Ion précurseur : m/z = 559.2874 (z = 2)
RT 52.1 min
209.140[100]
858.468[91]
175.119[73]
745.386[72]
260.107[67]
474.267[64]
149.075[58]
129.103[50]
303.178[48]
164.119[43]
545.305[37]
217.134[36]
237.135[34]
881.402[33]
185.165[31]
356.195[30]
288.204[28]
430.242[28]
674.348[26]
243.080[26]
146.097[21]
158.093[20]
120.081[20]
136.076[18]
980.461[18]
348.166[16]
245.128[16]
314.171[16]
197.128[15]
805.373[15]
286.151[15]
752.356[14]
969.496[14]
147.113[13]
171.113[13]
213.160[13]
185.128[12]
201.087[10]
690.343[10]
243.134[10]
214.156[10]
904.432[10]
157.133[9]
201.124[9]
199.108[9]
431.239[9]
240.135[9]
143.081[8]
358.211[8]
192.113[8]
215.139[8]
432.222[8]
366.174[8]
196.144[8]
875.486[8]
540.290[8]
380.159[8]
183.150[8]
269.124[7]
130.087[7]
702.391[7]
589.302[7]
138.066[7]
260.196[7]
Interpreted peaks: 175.119 y1 +R, 303.178 y2 +Q, 432.222 y3 +E, 545.305 y4 +L, 674.348 y5 +E, 745.386 y6 +A, 858.468 y7 +L, 260.107 b2 +MQ, 158.093 y1-NH3, 286.151 y2-NH3, 969.496 y8-NH3, 243.080 b2-NH3, 314.171 internal LAE
Best hit: MQLAELEQR (0.99)
PTMs: none | Molecular formula: C46H80N14O16S | Explained intensity: 35% | Bonds covered: 7 of 8 | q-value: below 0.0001 | Protein's organism: Proteus mirabilis

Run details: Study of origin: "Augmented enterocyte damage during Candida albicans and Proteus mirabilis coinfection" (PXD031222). The study's record names Candida albicans and Proteus mirabilis HI4320. Conditions of this sample: strain: HI4320; medium: KBM cell culture medium; treatment: none (unconditioned medium); time: 5 h. The peptides come from proteins digested with trypsin. Measured on Q Exactive HF.